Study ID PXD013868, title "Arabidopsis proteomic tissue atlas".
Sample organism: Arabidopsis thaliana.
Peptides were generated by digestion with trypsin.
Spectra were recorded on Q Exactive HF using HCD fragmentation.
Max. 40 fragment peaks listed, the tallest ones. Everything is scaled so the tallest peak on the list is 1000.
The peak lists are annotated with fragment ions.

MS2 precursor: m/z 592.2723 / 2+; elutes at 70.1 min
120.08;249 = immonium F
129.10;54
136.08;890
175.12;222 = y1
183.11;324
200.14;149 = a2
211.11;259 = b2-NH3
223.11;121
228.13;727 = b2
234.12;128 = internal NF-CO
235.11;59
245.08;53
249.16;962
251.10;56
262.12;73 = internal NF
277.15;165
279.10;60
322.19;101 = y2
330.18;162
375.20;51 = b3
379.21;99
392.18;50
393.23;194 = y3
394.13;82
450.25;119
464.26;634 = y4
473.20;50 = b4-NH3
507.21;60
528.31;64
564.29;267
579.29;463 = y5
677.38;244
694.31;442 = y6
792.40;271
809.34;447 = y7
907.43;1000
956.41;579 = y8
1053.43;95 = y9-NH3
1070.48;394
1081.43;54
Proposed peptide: LNFDDN[Deamidated]AAFR [high, 99%]
Elemental formula: C52H74N14O18 | Monoisotopic mass: 1182.5306 Da | Precursor error: -0.4 ppm | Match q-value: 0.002 | Observed mass: 1182.530 Da